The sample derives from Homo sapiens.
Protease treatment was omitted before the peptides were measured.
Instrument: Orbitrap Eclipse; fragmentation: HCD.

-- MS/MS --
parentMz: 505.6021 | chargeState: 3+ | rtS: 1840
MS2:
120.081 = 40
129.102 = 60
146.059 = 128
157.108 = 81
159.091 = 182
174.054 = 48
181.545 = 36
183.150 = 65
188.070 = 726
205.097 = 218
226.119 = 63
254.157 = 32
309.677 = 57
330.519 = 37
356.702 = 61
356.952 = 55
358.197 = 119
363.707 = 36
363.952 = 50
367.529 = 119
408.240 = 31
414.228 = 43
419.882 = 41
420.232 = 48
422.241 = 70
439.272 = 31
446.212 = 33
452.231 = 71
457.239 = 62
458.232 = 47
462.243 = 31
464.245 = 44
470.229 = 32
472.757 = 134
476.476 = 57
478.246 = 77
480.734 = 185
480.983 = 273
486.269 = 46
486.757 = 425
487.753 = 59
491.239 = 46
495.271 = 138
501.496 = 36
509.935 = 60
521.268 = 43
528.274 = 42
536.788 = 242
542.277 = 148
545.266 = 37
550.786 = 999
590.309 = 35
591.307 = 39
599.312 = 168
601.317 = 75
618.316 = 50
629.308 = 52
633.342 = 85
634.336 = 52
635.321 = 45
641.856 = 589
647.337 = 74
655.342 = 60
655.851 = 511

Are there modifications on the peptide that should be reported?
None to report.

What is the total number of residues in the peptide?
Its length is 12 residues.

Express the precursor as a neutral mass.
It is 1513.784 Da, since (m/z − 1.00728) × 3 gives that value.

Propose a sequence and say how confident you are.
RPARHPQEQPLW
ID confidence: very high, 99%

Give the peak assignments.
y1: 205.10
b2: 254.16
b5(2+): 309.68
b7(2+): 422.24
b8(2+): 486.76
b9(2+): 550.79
b10(2+): 599.31
b11(2+): 655.85
b5-NH3: 601.32
b8-NH3(2+): 478.25
b9-NH3(2+): 542.28
b10-H2O(2+): 590.31
b11-NH3(2+): 647.34
imm W: 159.09

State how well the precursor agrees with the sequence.
m/z calculated: 505.6040. Resulting error: -3.8 ppm.

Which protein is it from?
Proline-rich protein 4 (PRR4, Q16378), residues 123 to 134.

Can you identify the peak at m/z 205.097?
It is y1 at m/z 205.097: the last residue (W), charge 1+.

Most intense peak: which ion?
It is b9(2+) at m/z 550.786: the first 9 residues (RPARHPQEQ), charge 2+.